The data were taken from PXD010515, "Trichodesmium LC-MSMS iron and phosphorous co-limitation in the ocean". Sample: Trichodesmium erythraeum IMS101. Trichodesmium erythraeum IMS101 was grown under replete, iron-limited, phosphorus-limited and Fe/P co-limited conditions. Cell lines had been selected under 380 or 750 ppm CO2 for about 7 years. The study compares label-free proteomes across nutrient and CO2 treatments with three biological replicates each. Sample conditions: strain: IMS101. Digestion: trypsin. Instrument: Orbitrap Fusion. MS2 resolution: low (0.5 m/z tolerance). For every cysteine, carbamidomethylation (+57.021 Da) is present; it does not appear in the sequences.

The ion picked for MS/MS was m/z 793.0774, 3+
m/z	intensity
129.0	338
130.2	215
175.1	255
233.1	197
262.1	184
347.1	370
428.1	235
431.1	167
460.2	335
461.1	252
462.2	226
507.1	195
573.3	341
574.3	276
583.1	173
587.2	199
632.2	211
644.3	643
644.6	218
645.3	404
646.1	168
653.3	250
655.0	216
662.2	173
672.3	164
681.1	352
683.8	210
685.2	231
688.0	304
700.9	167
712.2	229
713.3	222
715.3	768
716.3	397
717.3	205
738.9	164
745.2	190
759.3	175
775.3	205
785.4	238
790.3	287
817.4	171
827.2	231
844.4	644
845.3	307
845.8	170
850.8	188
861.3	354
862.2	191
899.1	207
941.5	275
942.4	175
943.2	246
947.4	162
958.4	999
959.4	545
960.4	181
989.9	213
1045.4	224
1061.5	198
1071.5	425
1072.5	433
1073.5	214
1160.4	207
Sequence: KTPGFSGADLANM(ox)LNEAAILTAR (confident, 99%)
Chemical formula: C102H169N29O34S; Theoretical neutral mass: 2376.2107 Da; Mass error: -0.2 ppm; Bond coverage: 11 of 22; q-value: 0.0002; Protein: ATP-dependent zinc metalloprotease FtsH (ftsH, Q10ZF7); Residues whose order the peaks leave open: K1-D9, L10-A11, N12-M13, T21-A22
Fragment matches:
175.1 → y1
347.1 → y3
431.1 → b9²⁺
460.2 → y4
573.3 → y5
644.3 → y6
715.3 → y7
716.3 → y7 iso1
844.4 → y8
845.3 → y8 iso1
861.3 → b9
862.2 → b9 iso1
958.4 → y9
1045.4 → b11
1071.5 → y10